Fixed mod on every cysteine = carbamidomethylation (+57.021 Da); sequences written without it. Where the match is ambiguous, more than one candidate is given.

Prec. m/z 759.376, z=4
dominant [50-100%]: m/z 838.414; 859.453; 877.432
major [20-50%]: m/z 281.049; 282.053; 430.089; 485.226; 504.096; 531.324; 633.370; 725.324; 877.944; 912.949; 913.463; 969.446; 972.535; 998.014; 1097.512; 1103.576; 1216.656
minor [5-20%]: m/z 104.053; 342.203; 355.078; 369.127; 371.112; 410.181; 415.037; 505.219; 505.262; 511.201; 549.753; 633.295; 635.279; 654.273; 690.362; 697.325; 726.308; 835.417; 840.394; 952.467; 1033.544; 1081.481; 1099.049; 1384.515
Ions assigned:
505.262 → y5
859.453 → y8
972.535 → y9
1103.576 → y10
1216.656 → y11
690.362 → y12++
877.432 → y16++
912.949 → y17++
998.014 → y19++
1033.544 → y20++
1099.049 → y21++
654.273 → b5
725.324 → b6
838.414 → b7
969.446 → b8
485.226 → b8++
1097.512 → b10
697.325 → a6
104.053 → Imm-M
Putative peptide: HCGWLALMAGIATSADYIMIPEKPSSSK (confident)
Bonds covered: 14 of 27

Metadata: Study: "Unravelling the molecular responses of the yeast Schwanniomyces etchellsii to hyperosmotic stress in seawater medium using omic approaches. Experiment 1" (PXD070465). Sample details: organism: Schwanniomyces etchellsii; strain: CECT 11406; material: yeast cells. Enzymatic digestion was performed using trypsin. MS used: TripleTOF 6600+.